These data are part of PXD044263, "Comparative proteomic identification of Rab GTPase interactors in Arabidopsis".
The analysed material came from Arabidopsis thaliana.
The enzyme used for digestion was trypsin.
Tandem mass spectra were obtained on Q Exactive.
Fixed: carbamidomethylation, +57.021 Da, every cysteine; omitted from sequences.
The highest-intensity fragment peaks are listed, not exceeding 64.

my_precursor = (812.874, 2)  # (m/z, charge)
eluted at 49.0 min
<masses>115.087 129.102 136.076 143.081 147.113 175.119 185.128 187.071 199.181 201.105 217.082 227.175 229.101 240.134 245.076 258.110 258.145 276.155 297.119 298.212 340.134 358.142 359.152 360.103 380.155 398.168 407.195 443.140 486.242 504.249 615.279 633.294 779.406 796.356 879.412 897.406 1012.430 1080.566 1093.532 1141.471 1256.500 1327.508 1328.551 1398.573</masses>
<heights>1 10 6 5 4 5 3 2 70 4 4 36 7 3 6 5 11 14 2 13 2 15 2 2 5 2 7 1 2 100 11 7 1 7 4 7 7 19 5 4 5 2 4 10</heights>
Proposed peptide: LIAADEDTYEPMEK [99%]
Modified residues: none; Molecular formula: C70H109N15O27S; Calculated monoisotopic mass: 1623.7338 Da; Cleavages seen: 12 of 13; Measured neutral mass: 1623.733 Da; Order taken from the database: none
Labelled peaks: 115.087 = internal AA-CO, 129.102 = y1-H2O, 136.076 = imm Y, 143.081 = internal AA, 147.113 = y1, 185.128 = internal IA, 187.071 = internal AD, 199.181 = a2, 201.105 = internal PM-CO, 217.082 = internal DT, 227.175 = b2, 229.101 = internal PM, 245.076 = internal DE, 258.110 = internal AAD, 258.145 = y2-H2O, 276.155 = y2, 298.212 = b3, 340.134 = internal EPM-H2O, 358.142 = internal EPM, 360.103 = internal DED, 407.195 = y3, 486.242 = y4-H2O, 504.249 = y4, 615.279 = y5-H2O, 633.294 = y5, 796.356 = y6, 897.406 = y7, 1012.430 = y8, 1141.471 = y9, 1256.500 = y10, 1398.573 = y12